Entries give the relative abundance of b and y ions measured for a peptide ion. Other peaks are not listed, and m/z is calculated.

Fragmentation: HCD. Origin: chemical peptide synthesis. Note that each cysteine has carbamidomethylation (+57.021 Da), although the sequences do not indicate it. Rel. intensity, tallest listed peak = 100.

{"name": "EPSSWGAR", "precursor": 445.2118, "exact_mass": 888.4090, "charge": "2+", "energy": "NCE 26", "mz": [175.119, 245.132, 246.156, 288.648, 303.178, 332.164, 380.690, 489.257, 576.289, 663.321, 760.374], "intensity": [9, 4, 8, 2, 100, 4, 42, 57, 23, 48, 1], "assignment": ["y1", "y4++", "y2", "y5++", "y3", "y6++", "y7++", "y4", "y5", "y6", "y7"]}

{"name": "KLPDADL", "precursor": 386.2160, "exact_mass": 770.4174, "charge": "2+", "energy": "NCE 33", "mz": [132.102, 242.186, 247.129, 339.239, 454.266, 525.303, 530.246, 640.330], "intensity": [100, 20, 26, 4, 34, 12, 9, 27], "assignment": ["y1", "b2", "y2", "b3", "b4", "b5", "y5", "b6"]}

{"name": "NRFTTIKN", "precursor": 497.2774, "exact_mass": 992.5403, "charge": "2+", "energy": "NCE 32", "mz": [133.061, 261.156, 271.151, 418.220, 440.256, 519.267, 620.315, 733.399, 861.494], "intensity": [18, 31, 3, 4, 12, 8, 71, 100, 21], "assignment": ["y1", "y2", "b2", "b3", "y7++", "b4", "b5", "b6", "b7"]}

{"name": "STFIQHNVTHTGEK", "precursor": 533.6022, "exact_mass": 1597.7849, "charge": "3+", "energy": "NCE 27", "mz": [147.113, 189.087, 286.145, 333.177, 336.155, 336.669, 434.225, 443.225, 449.239, 511.754, 571.283, 575.784, 632.326, 672.331, 705.860, 726.847, 756.384, 771.400, 885.442, 927.468, 1022.501], "intensity": [2, 18, 2, 2, 4, 1, 5, 2, 2, 12, 5, 12, 31, 8, 100, 4, 7, 3, 4, 1, 4], "assignment": ["y1", "b2", "y5++", "y3", "b3", "y6++", "y4", "y8++", "b4", "y9++", "y5", "y10++", "y11++", "y6", "y12++", "b13++", "y13++", "y7", "y8", "b8", "y9"]}

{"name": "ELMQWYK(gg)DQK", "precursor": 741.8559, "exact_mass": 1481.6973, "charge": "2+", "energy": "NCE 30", "mz": [147.113, 243.134, 275.171, 374.174, 390.198, 398.203, 491.243, 502.233, 547.260, 555.272, 620.793, 632.336, 688.312, 795.400, 851.376, 981.479, 1093.514, 1109.537, 1240.578], "intensity": [15, 65, 25, 10, 27, 1, 2, 8, 8, 4, 9, 45, 6, 79, 4, 100, 16, 31, 22], "assignment": ["y1", "b2", "y2", "b3", "y3", "y5++", "y6++", "b4", "b7++", "y7++", "y8++", "y4", "b5", "y5", "b6", "y6", "b7", "y7", "y8"]}

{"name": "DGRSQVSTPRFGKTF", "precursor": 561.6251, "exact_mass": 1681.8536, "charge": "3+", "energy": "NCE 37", "mz": [166.086, 173.056, 267.134, 272.627, 322.162, 329.157, 365.678, 416.189, 426.740, 452.250, 477.264, 520.780, 542.778, 544.247, 570.314, 616.313, 643.316, 644.823, 677.859, 708.871, 730.348, 759.395, 831.396, 852.473, 953.520, 1040.552, 1139.621], "intensity": [67, 2, 32, 6, 2, 8, 4, 4, 3, 1, 1, 2, 9, 32, 2, 4, 14, 9, 2, 100, 8, 5, 7, 16, 2, 6, 2], "assignment": ["y1", "b2", "y2", "b5++", "b6++", "b3", "b7++", "b4", "y7++", "y4", "y8++", "y9++", "b10++", "b5", "y10++", "b11++", "b6", "b12++", "y12++", "b13++", "b7", "b14++", "b8", "y7", "y8", "y9", "y10"]}

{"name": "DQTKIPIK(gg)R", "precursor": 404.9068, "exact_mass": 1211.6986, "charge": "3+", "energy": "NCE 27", "mz": [175.119, 244.093, 314.200, 342.190, 345.140, 370.742, 417.257, 434.790, 473.235, 485.314, 530.341, 586.320, 627.394, 683.372, 740.478], "intensity": [7, 18, 46, 1, 8, 4, 44, 2, 7, 18, 20, 20, 100, 2, 15], "assignment": ["y1", "b2", "y4++", "b6++", "b3", "y5++", "y2", "y6++", "b4", "y7++", "y3", "b5", "y4", "b6", "y5"]}

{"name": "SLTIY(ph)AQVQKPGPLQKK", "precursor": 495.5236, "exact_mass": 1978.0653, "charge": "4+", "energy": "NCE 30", "mz": [147.113, 201.123, 275.208, 302.171, 384.242, 448.290, 512.319, 522.280, 559.974, 561.853, 593.657, 613.403, 625.883, 658.285, 661.401, 670.425, 729.322, 767.477, 782.916, 839.458, 895.572], "intensity": [10, 42, 6, 7, 14, 9, 15, 7, 35, 29, 40, 6, 12, 5, 22, 6, 4, 66, 100, 5, 10], "assignment": ["y1", "b2", "y2", "b3", "y7++", "y8++", "y9++", "y13+++", "y14+++", "y10++", "y15+++", "y5", "y11++", "b5", "y12++", "y6", "b6", "y7", "y13++", "y14++", "y8"]}

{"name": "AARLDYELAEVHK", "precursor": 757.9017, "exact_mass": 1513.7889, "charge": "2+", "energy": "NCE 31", "mz": [147.113, 284.172, 299.183, 383.240, 412.267, 466.745, 502.264, 512.283, 527.294, 566.785, 583.320, 684.849, 686.865, 690.357, 696.404, 819.400, 825.446, 932.484, 988.510, 1003.521, 1132.563, 1216.621, 1231.632, 1368.691], "intensity": [13, 71, 5, 22, 3, 7, 7, 6, 25, 12, 4, 31, 2, 2, 5, 15, 4, 13, 6, 15, 100, 3, 79, 8], "assignment": ["y1", "y2", "b3", "y3", "b4", "b8++", "b9++", "y4", "b5", "b10++", "y5", "b12++", "y11++", "b6", "y6", "b7", "y7", "b8", "y8", "b9", "b10", "y10", "b11", "b12"]}

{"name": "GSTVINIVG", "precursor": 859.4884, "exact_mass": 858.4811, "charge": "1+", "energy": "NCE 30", "mz": [246.108, 288.192, 345.177, 458.261, 572.304, 685.388, 784.456], "intensity": [14, 10, 100, 29, 34, 54, 13], "assignment": ["b3", "y3", "b4", "b5", "b6", "b7", "b8"]}

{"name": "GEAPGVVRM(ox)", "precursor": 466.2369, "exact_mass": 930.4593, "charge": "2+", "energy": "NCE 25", "mz": [187.071, 258.108, 322.154, 337.686, 373.205, 421.223, 520.291, 577.313, 674.365, 745.403], "intensity": [22, 11, 2, 100, 24, 6, 2, 12, 39, 7], "assignment": ["b2", "b3", "y2", "y6++", "y7++", "y3", "y4", "y5", "y6", "y7"]}

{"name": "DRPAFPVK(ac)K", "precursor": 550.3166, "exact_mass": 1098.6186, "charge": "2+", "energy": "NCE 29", "mz": [147.113, 272.135, 317.218, 342.677, 414.753, 416.287, 440.225, 477.264, 492.803, 513.340, 587.294, 660.408, 684.346, 783.415, 828.498, 953.520], "intensity": [29, 22, 58, 8, 7, 3, 5, 12, 100, 31, 52, 4, 3, 69, 27, 44], "assignment": ["y1", "b2", "y2", "b6++", "y7++", "y3", "b4", "b8++", "y8++", "y4", "b5", "y5", "b6", "b7", "y7", "b8"]}

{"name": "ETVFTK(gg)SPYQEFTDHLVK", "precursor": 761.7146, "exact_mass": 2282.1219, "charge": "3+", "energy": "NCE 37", "mz": [147.113, 231.098, 246.181, 359.265, 496.324, 578.282, 611.351, 688.846, 712.399, 732.362, 820.420, 859.467, 988.510, 1116.568, 1279.632, 1376.684, 1463.717], "intensity": [43, 76, 33, 30, 100, 25, 30, 18, 49, 9, 10, 67, 62, 29, 25, 87, 51], "assignment": ["y1", "b2", "y2", "y3", "y4", "b5", "y5", "y11++", "y6", "y12++", "b6", "y7", "y8", "y9", "y10", "y11", "y12"]}